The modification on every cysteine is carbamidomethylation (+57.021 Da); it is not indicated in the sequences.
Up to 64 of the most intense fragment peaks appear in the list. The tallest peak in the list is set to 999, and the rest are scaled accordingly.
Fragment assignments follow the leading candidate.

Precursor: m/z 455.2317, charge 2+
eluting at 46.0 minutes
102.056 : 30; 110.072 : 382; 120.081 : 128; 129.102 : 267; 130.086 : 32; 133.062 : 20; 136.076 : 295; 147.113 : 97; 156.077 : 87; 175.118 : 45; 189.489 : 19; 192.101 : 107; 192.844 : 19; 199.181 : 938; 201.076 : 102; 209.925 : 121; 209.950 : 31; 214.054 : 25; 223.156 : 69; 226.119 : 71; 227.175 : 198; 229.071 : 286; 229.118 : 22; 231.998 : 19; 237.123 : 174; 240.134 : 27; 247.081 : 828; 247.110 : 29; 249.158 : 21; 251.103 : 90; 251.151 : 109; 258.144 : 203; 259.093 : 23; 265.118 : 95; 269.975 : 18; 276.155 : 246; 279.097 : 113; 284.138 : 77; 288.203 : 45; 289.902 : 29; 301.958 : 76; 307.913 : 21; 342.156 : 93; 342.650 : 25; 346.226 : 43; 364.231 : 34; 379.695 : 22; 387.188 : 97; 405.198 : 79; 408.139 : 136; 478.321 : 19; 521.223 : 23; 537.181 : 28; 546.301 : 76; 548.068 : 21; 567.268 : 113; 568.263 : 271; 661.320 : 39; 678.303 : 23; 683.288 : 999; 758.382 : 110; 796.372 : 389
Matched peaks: 102.056: Imm-E, 129.102: y1-H2O+, 130.086: y1-NH3+, 136.076: Imm-Y, 147.113: y1+, 199.181: a2+, 227.175: b2+, 229.118: internal LD, 251.103: internal DY-CO, 258.144: y2-H2O+, 259.093: internal EE, 276.155: y2+, 279.097: internal DY, 387.188: y3-H2O+, 405.198: y3+, 408.139: internal DYE, 521.223: internal LDYE, 537.181: internal DYEE, 568.263: y4+, 683.288: y5+, 796.372: y6+
Best hit: LLDYEEK
Reliability: secure, 99%
Mods: none
Chemical formula: C41H64N8O15
Theoretical neutral mass: 908.4491 Da
Mass error: -0.3 ppm
Bond coverage: 6 of 6
Order taken from the database: none

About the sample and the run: The sample originates from Arabidopsis thaliana. Conditions of this sample: strain: Columbia-0; genotype: wild type. Peptides were generated by digestion with trypsin. The measurements used Q Exactive HF as the mass spectrometer and HCD for fragmentation.